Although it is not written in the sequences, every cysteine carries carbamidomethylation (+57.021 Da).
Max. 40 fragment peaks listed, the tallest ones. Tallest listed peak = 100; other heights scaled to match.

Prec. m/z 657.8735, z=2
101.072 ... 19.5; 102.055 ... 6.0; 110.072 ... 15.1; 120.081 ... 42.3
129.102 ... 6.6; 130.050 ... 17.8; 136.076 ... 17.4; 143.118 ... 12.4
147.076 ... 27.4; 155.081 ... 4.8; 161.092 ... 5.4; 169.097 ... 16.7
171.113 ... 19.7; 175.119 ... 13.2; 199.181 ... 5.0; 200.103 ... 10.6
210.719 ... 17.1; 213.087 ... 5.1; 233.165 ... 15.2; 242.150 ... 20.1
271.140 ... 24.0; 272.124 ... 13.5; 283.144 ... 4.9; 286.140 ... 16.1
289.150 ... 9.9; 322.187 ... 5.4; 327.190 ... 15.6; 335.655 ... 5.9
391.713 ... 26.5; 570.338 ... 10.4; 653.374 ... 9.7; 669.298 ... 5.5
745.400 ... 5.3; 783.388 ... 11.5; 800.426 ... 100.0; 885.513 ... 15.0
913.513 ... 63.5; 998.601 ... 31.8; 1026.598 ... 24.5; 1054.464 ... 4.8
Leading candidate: RVAGSVTELIQAA
Match probability: 90%
Molecular formula: C56H99N17O19; Calculated mass: 1313.7303 Da; Precursor mass error: +1.6 ppm; Source protein: Talin-1 (TLN1, Q9Y490); Organism: Homo sapiens; Observed mass: 1313.732 Da; Termini: one end was not made by the enzyme
Ions assigned:
101.072 → imm(Q)
102.055 → imm(E)
143.118 → internal VA-CO
161.092 → y(2)+
171.113 → internal VA
200.103 → internal QA
242.150 → internal IQ
271.140 → y(3)-H2O+
272.124 → y(3)-NH3+
289.150 → y(3)+
327.190 → b(7)-H2O++
391.713 → b(8)-H2O++
570.338 → b(6)+
653.374 → b(7)-H2O+
745.400 → y(7)+
783.388 → b(8)-NH3+
800.426 → b(8)+
885.513 → a(9)+
913.513 → b(9)+
998.601 → a(10)+
1026.598 → b(10)+

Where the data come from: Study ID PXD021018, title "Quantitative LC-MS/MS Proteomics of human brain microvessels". Species sampled: Homo sapiens. The sample: material: brain microvessels; extract: tryptic peptides (FASP). Protein cleavage by trypsin. How were the spectra acquired? On Q Exactive HF, using HCD.